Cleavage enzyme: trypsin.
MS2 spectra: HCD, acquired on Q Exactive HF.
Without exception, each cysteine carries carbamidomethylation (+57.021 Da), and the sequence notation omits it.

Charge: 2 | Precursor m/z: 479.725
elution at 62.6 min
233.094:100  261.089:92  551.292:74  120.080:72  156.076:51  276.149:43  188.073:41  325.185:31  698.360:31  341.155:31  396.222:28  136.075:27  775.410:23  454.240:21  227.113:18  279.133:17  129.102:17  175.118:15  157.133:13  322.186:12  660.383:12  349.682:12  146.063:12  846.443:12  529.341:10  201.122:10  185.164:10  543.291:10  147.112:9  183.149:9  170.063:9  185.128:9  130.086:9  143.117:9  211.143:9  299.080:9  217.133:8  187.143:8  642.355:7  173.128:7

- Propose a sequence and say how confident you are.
  MEFPLNAH, probability 99%

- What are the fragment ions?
  a2 (233.09) | b2 (261.09) | y5 (551.29) | immonium F (120.08) | y1 (156.08) | y5²⁺ (276.15) | int PLN (325.19) | y6 (698.36) | y3 (341.16) | int PLNA (396.22) | y4 (454.24) | y2 (227.11) | y6²⁺ (349.68) | int PL-CO (183.15) | int PL (211.14)

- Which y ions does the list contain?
  y1, y2, y3, y4, y5 and y6.

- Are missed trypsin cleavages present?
  No missed cleavages.

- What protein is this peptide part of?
  Collagen alpha-3(VI) chain (Col6a3, E9PWQ3), residues 1279 to 1286.

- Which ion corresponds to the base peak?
  m/z 233.094 is due to a2, that is, the first 2 residues (ME), charge 1+, minus CO.